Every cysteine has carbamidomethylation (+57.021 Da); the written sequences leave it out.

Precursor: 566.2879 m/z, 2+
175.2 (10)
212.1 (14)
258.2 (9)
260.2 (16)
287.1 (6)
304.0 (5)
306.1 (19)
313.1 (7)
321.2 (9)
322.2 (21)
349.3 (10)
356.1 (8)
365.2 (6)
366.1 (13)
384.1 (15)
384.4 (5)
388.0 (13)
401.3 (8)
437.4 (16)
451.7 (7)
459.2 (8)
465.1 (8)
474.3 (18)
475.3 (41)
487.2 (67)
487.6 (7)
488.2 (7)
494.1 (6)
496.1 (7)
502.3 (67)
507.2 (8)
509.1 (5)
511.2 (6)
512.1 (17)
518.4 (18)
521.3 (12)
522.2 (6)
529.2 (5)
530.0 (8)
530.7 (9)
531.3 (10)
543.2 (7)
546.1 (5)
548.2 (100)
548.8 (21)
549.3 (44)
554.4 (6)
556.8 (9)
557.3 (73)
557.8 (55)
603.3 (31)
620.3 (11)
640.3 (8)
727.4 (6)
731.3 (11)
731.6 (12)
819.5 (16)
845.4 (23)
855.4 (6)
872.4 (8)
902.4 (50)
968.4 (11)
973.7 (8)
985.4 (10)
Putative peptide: ASAGNQQSQLK
Certainty: 99%
Calculated mass: 1130.5680 Da; Cleavages seen: 9 of 10; Precursor neutral mass: 1130.561 Da
What each peak is: b3-H2O at 212.1, y2 at 260.2, b4 at 287.1, b5-NH3 at 384.1, b5 at 401.3, y8 2+ at 451.7, y4 at 475.3, y9 2+ at 487.2, b6-H2O at 511.2, b6-NH3 at 512.1, b6 at 529.2, y10 2+ at 530.7, p-H2O 2+ at 557.3, y5 at 603.3, b7-NH3 at 640.3, b8-NH3 at 727.4, y6 at 731.3, y7 at 845.4, b9-NH3 at 855.4, b9 at 872.4, y8 at 902.4, b10-NH3 at 968.4, b10 at 985.4

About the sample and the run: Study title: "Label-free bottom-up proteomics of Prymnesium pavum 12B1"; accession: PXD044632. Sample organism: Prymnesium parvum. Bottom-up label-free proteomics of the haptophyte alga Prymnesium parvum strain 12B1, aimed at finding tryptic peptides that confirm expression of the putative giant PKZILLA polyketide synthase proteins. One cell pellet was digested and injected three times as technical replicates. Conditions of this sample: strain: 12B1; material: lyophilized cell pellet; extract: tryptic peptides (urea/SDS lysate). Digestion of the proteins employed trypsin. These are CID spectra acquired on Orbitrap Fusion. MS2 resolution: low (0.5 m/z tolerance).